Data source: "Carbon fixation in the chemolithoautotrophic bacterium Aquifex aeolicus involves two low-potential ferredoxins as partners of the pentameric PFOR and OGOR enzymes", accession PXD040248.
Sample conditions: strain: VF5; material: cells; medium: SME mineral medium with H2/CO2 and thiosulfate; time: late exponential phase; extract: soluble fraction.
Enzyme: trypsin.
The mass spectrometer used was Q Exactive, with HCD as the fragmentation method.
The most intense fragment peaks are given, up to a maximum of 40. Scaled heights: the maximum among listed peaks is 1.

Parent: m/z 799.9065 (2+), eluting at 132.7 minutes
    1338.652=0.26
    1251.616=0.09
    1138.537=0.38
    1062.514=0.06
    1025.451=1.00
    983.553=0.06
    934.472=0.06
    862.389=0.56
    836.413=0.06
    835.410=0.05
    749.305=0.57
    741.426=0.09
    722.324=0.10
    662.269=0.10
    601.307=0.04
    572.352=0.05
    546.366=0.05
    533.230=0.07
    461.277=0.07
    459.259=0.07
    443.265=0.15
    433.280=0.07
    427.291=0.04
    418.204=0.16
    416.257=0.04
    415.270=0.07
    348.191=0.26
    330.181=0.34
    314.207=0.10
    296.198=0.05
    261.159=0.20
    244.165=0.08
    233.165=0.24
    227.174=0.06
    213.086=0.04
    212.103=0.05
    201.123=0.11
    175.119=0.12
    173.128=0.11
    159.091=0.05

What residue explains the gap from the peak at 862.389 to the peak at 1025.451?
The gap amounts to 163.062; the matching residue is tyrosine (Y) at residue mass 163.063.

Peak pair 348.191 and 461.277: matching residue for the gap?
gap=113.086; residue=leucine or isoleucine (L/I); residue mass=113.084

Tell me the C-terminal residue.
Arginine, R.

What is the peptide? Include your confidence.
LFSLLYLSEDNER (confident)

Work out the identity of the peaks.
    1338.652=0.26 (y11)
    1251.616=0.09 (y10)
    1138.537=0.38 (y9)
    1062.514=0.06 (unassigned)
    1025.451=1.00 (y8)
    983.553=0.06 (unassigned)
    934.472=0.06 (unassigned)
    862.389=0.56 (y7)
    836.413=0.06 (unassigned)
    835.410=0.05 (unassigned)
    749.305=0.57 (y6)
    741.426=0.09 (unassigned)
    722.324=0.10 (unassigned)
    662.269=0.10 (y5)
    601.307=0.04 (unassigned)
    572.352=0.05 (unassigned)
    546.366=0.05 (unassigned)
    533.230=0.07 (y4)
    461.277=0.07 (b4)
    459.259=0.07 (unassigned)
    443.265=0.15 (b4-H2O)
    433.280=0.07 (a4)
    427.291=0.04 (unassigned)
    418.204=0.16 (y3)
    416.257=0.04 (unassigned)
    415.270=0.07 (unassigned)
    348.191=0.26 (b3)
    330.181=0.34 (b3-H2O)
    314.207=0.10 (int(SLL))
    296.198=0.05 (int(SLL-H2O))
    261.159=0.20 (b2)
    244.165=0.08 (unassigned)
    233.165=0.24 (a2)
    227.174=0.06 (int(LL))
    213.086=0.04 (unassigned)
    212.103=0.05 (unassigned)
    201.123=0.11 (int(SL))
    175.119=0.12 (y1)
    173.128=0.11 (int(SL-CO))
    159.091=0.05 (unassigned)